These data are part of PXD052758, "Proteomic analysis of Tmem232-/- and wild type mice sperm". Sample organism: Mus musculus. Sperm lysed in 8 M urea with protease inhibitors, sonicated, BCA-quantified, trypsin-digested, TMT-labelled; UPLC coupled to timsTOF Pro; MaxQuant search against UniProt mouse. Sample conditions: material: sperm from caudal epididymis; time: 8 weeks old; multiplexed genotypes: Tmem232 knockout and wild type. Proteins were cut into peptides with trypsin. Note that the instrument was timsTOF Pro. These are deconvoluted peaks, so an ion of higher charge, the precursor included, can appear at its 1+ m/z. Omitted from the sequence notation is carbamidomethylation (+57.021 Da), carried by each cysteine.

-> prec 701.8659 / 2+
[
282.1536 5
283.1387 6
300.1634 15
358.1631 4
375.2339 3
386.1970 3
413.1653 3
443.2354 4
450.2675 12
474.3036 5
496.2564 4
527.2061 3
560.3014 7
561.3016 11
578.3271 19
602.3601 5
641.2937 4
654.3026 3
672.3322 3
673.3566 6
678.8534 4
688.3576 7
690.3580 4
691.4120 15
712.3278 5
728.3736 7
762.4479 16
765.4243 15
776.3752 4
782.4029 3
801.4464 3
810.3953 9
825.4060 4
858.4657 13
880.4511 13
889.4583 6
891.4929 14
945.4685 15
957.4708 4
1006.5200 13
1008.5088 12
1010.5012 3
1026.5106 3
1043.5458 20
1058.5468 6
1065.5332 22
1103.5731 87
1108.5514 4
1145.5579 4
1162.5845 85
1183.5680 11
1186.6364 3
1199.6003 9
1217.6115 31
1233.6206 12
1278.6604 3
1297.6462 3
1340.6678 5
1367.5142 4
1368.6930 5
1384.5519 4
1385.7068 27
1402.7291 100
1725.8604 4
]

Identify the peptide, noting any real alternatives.
1. GKNPDEALQGVFK, very strong, 99%

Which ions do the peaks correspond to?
[(282.15, "b3-H2O"), (283.14, "b3-NH3"), (300.16, "b3"), (413.17, "int PDEA"), (450.27, "y4"), (561.30, "y5-NH3"), (578.33, "y5"), (641.29, "b6"), (654.30, "int PDEALQ"), (673.36, "y12^2"), (691.41, "y6"), (712.33, "b7"), (762.45, "y7"), (825.41, "b8"), (891.49, "y8"), (1006.52, "y9"), (1010.50, "b10"), (1103.57, "y10"), (1199.60, "y11-H2O"), (1217.61, "y11"), (1402.73, "precursor")]

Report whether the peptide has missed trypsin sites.
Missed cleavage count: 1; located after K2.